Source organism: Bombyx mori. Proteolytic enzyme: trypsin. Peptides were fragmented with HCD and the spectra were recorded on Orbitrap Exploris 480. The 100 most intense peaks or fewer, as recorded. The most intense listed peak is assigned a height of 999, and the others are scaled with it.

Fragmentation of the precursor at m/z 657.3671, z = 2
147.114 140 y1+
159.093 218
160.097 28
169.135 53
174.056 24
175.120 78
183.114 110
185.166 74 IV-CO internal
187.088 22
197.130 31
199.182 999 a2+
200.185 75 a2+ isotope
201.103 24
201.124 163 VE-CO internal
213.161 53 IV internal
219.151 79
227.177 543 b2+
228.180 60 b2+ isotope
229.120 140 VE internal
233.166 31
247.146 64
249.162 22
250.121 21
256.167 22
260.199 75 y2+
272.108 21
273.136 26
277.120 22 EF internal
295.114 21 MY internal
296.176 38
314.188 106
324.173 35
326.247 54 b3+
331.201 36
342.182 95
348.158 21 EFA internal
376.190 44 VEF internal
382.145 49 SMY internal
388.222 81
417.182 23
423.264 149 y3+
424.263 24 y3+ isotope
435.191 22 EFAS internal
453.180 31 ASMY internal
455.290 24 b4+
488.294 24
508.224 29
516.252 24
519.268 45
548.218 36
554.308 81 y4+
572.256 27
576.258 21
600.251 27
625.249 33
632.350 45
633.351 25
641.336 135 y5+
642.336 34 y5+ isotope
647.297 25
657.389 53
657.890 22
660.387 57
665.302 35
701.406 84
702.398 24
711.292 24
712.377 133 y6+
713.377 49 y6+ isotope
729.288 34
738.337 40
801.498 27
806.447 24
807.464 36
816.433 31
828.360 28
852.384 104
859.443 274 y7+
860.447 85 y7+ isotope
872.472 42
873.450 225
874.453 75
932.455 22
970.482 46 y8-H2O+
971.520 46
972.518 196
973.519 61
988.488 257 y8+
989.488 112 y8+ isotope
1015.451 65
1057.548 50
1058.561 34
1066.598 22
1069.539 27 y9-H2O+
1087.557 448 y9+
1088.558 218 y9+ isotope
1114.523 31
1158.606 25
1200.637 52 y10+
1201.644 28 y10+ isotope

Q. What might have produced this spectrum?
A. IIVEFASMYLK (confident)

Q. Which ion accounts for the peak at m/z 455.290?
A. The signal at m/z 455.290 corresponds to b4+, namely the first 4 residues (IIVE), charge 1+.

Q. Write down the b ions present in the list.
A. b2, b3 and b4.

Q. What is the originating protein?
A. GMP synthase (glutamine-hydrolyzing) (A0A8R1WHW2), residues 461 to 471.